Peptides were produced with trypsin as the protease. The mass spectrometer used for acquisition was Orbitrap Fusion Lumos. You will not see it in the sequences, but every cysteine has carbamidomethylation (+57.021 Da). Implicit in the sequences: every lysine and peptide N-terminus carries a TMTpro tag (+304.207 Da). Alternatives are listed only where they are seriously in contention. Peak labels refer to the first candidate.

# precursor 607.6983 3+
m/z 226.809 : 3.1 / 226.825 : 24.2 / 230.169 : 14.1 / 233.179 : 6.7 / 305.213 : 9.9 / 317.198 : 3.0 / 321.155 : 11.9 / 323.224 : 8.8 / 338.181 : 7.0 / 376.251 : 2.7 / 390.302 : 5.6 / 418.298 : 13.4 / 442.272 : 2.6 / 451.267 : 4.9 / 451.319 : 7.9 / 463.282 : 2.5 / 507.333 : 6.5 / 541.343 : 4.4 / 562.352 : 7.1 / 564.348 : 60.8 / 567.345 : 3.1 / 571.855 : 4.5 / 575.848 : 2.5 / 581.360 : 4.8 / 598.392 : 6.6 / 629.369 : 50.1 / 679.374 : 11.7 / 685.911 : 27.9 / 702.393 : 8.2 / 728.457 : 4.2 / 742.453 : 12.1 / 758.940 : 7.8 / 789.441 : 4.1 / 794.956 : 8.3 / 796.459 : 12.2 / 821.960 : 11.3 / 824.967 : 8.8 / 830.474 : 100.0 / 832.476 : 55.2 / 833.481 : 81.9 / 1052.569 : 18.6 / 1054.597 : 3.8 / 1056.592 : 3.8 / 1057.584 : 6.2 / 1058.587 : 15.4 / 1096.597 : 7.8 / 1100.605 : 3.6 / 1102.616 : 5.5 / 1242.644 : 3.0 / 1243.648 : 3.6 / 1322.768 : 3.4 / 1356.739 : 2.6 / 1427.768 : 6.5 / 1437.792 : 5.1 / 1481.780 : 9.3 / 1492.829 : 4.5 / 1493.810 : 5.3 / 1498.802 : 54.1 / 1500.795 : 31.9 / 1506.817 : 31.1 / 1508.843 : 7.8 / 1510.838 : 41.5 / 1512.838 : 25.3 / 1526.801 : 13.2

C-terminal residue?
Arginine, i.e. R.

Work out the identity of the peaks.
338.18 [y2]; 451.27 [y3]; 564.35 [y4]; 679.37 [y5]; 702.39 [y8^2]; 418.30 [b1]; 581.36 [b2]; 507.33 [b3^2]; 571.86 [b4^2]; 629.37 [b5^2]; 685.91 [b6^2]; 742.45 [b7^2]; 321.16 [y2-17]; 390.30 [a1]; 305.21 [intact tag]

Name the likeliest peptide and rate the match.
LYKEDLIYR
Posterior probability: 0.99
Also possible: none

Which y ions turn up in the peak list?
y2, y3, y4, y5 and y8.

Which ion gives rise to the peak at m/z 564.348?
The ion y4 accounts for m/z 564.348: the last 4 residues (LIYR), charge 1+.